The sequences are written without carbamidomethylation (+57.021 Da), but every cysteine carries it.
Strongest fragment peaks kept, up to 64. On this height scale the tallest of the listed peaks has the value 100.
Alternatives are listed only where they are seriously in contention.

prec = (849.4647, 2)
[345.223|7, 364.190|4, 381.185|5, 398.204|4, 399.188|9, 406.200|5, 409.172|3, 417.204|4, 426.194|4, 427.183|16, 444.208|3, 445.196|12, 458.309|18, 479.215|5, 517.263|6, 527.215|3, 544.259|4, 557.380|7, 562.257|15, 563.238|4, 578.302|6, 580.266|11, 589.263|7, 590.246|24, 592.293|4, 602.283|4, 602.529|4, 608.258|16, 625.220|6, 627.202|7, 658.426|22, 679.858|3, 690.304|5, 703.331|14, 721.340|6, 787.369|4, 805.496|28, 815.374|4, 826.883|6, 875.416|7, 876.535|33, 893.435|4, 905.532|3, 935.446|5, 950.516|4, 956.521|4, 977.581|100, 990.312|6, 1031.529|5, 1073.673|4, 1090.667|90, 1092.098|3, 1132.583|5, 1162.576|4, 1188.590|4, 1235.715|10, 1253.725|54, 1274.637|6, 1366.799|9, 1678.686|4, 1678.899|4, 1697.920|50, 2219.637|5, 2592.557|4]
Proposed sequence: EN[+0.9840]SLYLTAFTVIGIR
Estimated confidence: 0.95
Not ruled out: none in contention
PTMs: deamidation on N2; Intensity explained: 74%; Cleavages seen: 10 of 14; From protein: Complement C5 (C5, P01031); Precursor neutral mass: 1696.915 Da; Order not fixed by the main ion series: E1-S3, G13-R15
Ions assigned: {"y3": 345.223, "int(SLY)": 364.190, "b4-H2O": 427.183, "b4": 445.196, "y4": 458.309, "int(N[+0.9840]SLY)": 479.215, "y5": 557.380, "a5": 580.266, "b5-H2O": 590.246, "b5": 608.258, "y6": 658.426, "b6-H2O": 703.331, "b6": 721.340, "y7": 805.496, "b8-H2O": 875.416, "y8": 876.535, "b8": 893.435, "y9": 977.581, "y10": 1090.667, "y11-H2O": 1235.715, "y11": 1253.725, "y12": 1366.799, "parent": 1697.920}

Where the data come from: Organism of origin: Homo sapiens. Protein cleavage by trypsin. MS instrument: maXis.